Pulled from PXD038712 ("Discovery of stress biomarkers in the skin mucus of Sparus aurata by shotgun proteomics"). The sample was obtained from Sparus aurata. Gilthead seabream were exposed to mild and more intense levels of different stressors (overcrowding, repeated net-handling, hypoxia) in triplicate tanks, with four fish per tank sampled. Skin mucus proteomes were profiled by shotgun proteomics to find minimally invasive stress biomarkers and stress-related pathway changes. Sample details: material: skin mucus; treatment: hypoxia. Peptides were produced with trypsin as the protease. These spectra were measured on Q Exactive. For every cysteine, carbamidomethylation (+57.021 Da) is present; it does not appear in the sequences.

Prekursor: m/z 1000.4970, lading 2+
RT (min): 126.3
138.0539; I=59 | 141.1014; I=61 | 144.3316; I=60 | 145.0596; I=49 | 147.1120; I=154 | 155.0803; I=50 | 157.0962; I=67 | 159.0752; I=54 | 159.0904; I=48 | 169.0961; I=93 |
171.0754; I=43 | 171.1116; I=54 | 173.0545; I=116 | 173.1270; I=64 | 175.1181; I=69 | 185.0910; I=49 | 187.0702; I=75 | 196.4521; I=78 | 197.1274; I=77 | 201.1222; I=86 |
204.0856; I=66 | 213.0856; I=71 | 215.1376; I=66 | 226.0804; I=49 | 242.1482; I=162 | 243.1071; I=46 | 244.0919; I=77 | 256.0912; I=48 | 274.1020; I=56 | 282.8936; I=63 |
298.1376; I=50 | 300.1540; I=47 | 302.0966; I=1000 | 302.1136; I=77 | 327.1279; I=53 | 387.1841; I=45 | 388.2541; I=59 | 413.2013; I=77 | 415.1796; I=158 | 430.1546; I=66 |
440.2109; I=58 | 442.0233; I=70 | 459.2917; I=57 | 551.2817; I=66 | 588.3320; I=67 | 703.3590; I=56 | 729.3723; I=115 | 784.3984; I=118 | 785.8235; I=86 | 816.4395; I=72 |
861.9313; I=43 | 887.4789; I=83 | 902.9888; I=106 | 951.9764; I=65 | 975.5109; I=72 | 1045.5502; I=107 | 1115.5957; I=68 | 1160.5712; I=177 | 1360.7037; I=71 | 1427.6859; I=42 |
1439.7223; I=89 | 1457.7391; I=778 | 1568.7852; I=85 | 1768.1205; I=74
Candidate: DGEIQPSLDASALDEALQK (almost certain, 99%)
Modifications: none | Elemental formula: C84H138N22O34 | Theoretical neutral mass: 1998.9746 Da | Precursor mass error: +2.4 ppm | Matched intensity: 65% | Species: Sparus aurata | Measured neutral mass: 1998.979 Da
Fragment annotation: a2+ = 145.0596 | y1+ = 147.1120 | PS-CO internal = 157.0962 | AS internal = 159.0752 | b2+ = 173.0545 | SL-CO internal = 173.1270 | PS internal = 185.0910 | GE internal = 187.0702 | SL internal = 201.1222 | IQ internal = 242.1482 | a3+ = 274.1020 | GEI internal = 300.1540 | b3+ = 302.0966 | a4+ = 387.1841 | y3+ = 388.2541 | PSLD internal = 413.2013 | b4+ = 415.1796 | y4+ = 459.2917 | y5+ = 588.3320 | y6+ = 703.3590 | y14++ = 729.3723 | y15-H2O++ = 784.3984 | y7+ = 816.4395 | y8+ = 887.4789 | y10+ = 1045.5502 | y11+ = 1160.5712 | y14-H2O+ = 1439.7223 | y14+ = 1457.7391 | y15-NH3+ = 1568.7852